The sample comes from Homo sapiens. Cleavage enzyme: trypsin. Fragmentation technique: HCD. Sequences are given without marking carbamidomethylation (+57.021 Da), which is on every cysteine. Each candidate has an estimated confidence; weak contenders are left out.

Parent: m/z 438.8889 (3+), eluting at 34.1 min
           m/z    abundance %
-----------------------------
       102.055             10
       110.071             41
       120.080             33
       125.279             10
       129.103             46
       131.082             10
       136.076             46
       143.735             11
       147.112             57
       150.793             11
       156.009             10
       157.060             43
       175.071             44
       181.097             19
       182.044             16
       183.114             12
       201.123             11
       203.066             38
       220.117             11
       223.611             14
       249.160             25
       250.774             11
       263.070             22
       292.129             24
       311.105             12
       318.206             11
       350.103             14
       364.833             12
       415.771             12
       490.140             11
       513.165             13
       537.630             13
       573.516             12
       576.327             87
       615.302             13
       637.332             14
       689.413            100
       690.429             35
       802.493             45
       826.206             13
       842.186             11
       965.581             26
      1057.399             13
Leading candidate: SDM[Oxidation]YIICRLK
Match confidence: high
Close rivals: none
Mods: oxidation on M3 | Formula: C56H95N15O17S2 | Calculated monoisotopic mass: 1313.6472 Da | Explained intensity: 50% | Bond coverage: 6 of 9 | Species: Homo sapiens | Observed mass: 1313.645 Da | Stretches of unproven order: S1-D2, C7-L9
Marked peaks:
- 147.112: y1+
- 576.327: y4+
- 689.413: y5+
- 802.493: y6+
- 203.066: b2+
- 350.103: b3+
- 513.165: b4+
- 129.103: y1-H2O+
- 175.071: a2+
- 263.070: internal DM[Oxidation]
- 311.105: internal M[Oxidation]Y
- 136.076: imm(Y)